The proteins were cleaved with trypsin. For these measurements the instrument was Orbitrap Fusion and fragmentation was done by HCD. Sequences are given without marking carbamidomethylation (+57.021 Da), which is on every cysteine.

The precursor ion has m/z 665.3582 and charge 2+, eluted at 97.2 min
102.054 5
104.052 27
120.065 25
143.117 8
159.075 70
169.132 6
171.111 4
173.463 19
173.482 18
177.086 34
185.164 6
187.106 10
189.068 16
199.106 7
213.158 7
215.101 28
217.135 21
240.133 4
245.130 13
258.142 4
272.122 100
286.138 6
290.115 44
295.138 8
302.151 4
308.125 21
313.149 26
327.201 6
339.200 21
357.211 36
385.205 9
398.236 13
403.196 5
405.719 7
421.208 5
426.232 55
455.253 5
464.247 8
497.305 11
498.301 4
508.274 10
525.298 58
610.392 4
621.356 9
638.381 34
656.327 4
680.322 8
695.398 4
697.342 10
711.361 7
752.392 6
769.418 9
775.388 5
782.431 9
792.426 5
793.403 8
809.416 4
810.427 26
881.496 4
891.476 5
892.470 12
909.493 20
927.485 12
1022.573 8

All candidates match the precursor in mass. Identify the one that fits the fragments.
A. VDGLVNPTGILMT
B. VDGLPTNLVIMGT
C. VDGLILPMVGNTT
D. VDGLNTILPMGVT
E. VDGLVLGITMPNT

Final answer: B, VDGLPTNLVIMGT.

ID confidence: firm, 99%
Annotation:
* 272.12 = b3
* 159.08 = y2-H2O
* 525.30 = PTNLV internal
* 426.23 = LPTN internal
* 290.12 = y3-H2O
* 357.21 = a4
* 638.38 = PTNLVI internal
* 177.09 = y2
* 215.10 = b2
* 104.05 = immonium M
* 313.15 = PTN internal
* 810.43 = b8
* 120.07 = y1
* 217.14 = IM-CO internal
* 308.13 = y3
* 909.49 = b9
* 189.07 = MG internal
* 245.13 = IM internal
* 927.49 = y9-H2O
* 892.47 = b9-NH3
* 187.11 = a2
* 697.34 = b7
* 385.21 = b4
* 782.43 = a8
* 295.14 = PTN-H2O internal
* 793.40 = b8-NH3
* 1022.57 = b10
* 680.32 = b7-NH3
* 143.12 = GL-CO internal
* 464.25 = b5-H2O
* 199.11 = PT internal
* 213.16 = LV internal
* 286.14 = DGL internal
* 185.16 = LV-CO internal
* 327.20 = NLV internal
* 102.05 = y1-H2O
* 421.21 = y4
* 792.43 = b8-H2O
* 403.20 = y4-H2O
* 302.15 = IMG internal
* 881.50 = a9
* 171.11 = GL internal